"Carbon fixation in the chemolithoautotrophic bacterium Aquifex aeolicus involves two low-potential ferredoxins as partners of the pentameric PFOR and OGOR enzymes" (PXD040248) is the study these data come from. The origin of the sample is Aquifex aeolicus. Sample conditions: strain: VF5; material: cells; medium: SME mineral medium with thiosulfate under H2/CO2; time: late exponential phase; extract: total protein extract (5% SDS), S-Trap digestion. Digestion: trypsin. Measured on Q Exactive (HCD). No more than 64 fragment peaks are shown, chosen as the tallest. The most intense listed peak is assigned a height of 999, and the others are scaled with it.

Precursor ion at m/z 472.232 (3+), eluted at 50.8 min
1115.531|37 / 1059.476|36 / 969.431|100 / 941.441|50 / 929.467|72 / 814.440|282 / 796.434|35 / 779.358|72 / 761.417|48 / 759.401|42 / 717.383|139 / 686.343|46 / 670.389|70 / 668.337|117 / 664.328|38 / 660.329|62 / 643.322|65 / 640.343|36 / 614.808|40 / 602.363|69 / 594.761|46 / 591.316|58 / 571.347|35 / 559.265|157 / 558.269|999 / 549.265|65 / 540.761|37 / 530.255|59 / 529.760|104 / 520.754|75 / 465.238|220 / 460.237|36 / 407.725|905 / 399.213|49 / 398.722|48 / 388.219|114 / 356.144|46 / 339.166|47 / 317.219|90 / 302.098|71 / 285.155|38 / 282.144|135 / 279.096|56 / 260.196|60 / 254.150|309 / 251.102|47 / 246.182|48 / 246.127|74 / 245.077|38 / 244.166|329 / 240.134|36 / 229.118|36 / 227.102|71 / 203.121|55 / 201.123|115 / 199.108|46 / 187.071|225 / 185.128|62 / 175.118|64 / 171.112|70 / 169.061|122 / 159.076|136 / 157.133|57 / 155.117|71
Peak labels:
ion	m/z
a2	159.076
b2-H2O	169.061
internal-GI	171.112
b2	187.071
internal-ED	245.077
y2	260.196
b3-H2O	282.144
internal-GED	302.098
y3	317.219
b4-H2O	339.166
y7-H2O 2+	398.722
y7-NH3 2+	399.213
y7 2+	407.725
y8 2+	465.238
y9-H2O 2+	520.754
y9 2+	529.760
y10-H2O 2+	549.265
y10 2+	558.269
y5	602.363
y11 2+	614.808
y12 2+	643.322
internal-PDREGL	668.337
y6	717.383
y7-H2O	796.434
y7	814.440
y8	929.467
b9	969.431
y10	1115.531
Best candidate: EGIGEDPDREGLK
Reliability: 99%
Next best: none
Mods: none
Explained intensity: 63%
Backbone bonds with an ion: 11 of 12
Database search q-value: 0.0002
Source protein: GTP cyclohydrolase 1 (folE, O66603)
Cleavage: one end was not made by the enzyme
Order not shown by the fragments: L12-K13